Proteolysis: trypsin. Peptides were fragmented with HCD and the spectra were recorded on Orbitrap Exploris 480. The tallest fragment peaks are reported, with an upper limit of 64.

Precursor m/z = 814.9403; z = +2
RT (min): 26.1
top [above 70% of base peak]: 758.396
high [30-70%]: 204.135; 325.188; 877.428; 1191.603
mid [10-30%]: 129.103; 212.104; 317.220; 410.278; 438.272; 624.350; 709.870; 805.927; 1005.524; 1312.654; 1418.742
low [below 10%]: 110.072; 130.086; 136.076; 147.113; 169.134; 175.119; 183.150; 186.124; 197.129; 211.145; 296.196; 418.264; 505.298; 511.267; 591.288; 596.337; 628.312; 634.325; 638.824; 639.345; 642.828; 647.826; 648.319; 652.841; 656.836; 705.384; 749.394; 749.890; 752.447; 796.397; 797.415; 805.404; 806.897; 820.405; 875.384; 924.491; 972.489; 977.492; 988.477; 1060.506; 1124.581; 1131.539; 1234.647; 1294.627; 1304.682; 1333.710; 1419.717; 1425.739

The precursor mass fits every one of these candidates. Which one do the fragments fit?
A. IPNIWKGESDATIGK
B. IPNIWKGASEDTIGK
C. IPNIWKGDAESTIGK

The peptide is IPNIWKGDAESTIGK (C). For the b and y ions, the match counts are 21 for A, 21 for B and 25 for C.

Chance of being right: 99%
Fragment annotation:
147.113 → y1
204.135 → y2
317.220 → y3
418.264 → y4
505.298 → y5
705.384 → y7
820.405 → y8
877.428 → y9
1005.524 → y10
1191.603 → y11
1304.682 → y12
652.841 → y12 2+
1418.742 → y13
709.870 → y13 2+
758.396 → y14 2+
211.145 → b2
325.188 → b3
438.272 → b4
624.350 → b5
752.447 → b6
924.491 → b8
1124.581 → b10
1312.654 → b12
656.836 → b12 2+
1425.739 → b13
129.103 → y1-H2O
130.086 → y1-NH3
186.124 → y2-H2O
749.394 → y14-H2O 2+
749.890 → y14-NH3 2+
647.826 → b12-H2O 2+
648.319 → b12-NH3 2+
183.150 → a2
410.278 → a4
805.927 → precursor-H2O 2+
212.104 → int PN
511.267 → int PNIW